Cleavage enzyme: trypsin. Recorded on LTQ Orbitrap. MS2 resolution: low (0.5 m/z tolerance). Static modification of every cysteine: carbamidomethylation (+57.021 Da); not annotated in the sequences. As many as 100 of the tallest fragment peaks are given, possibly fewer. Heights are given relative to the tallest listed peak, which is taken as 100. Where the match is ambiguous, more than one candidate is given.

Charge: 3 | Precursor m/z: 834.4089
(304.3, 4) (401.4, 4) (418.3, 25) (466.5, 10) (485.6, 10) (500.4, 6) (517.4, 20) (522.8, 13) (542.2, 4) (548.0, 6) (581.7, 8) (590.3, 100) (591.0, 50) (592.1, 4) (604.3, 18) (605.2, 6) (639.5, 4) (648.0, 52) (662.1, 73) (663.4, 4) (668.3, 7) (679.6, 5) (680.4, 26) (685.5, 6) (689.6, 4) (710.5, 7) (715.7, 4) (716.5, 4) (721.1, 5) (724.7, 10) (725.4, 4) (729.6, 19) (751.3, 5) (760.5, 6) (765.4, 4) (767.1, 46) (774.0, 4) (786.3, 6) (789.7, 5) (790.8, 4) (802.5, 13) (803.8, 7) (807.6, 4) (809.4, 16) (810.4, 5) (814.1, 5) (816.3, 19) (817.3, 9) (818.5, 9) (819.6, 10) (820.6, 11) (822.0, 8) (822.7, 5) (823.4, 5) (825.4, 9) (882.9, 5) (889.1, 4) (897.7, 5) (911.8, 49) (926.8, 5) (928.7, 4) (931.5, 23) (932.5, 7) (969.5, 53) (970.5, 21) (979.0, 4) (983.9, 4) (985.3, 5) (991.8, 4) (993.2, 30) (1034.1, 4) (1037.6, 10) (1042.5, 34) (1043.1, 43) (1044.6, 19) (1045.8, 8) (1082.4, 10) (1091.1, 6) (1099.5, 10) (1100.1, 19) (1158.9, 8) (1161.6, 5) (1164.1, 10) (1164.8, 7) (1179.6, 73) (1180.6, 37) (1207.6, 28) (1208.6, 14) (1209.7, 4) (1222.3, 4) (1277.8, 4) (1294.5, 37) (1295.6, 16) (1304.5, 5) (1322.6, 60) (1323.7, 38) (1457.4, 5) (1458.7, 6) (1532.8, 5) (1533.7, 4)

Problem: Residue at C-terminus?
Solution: R, arginine.

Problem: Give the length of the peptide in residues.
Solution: The peptide has 20 residues.

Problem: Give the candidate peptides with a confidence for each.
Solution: LPHQQVVELYDPICEYVNER
ID confidence: 99%

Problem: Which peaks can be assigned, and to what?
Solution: 590.3 is y_9++, 1179.6 is y_9, 662.1 is b_11++, 1322.6 is b_11, 969.5 is y_7, 648.0 is y_10++, 911.8 is b_15++, 767.1 is b_13++, 1323.7 is b_11 13C, 1180.6 is y_9 13C, 1294.5 is y_10, 1042.5 is b_17++, 993.2 is b_16++, 1207.6 is b_10, 680.4 is y_5, 418.3 is y_3, 931.5 is b_8, 970.5 is y_7 13C, 517.4 is y_4, 1044.6 is b_9, 729.6 is y_11++, 604.3 is b_5 or b_10++, 809.4 is y_6, 1295.6 is y_10 13C, 1208.6 is b_10 13C, 802.5 is b_7, 522.8 is b_9++, 466.5 is b_8++, 485.6 is y_7++, 1082.4 is y_8, 1164.1 is b_19++, 1099.5 is b_18++, 932.5 is b_8 13C, 710.5 is b_12++, 810.4 is y_6 13C, 1532.8 is b_13, 1161.6 is y_9-H2O, 663.4 is y_5-NH3, 304.3 is y_2, 1533.7 is b_13 13C

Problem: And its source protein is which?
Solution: Polyphosphatidylinositol phosphatase INP52 (INP52, P50942), residues 558 to 577.

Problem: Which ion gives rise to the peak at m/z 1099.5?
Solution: m/z 1099.5 is b_18++: the first 18 residues (LPHQQVVELYDPICEYVN), charge 2+.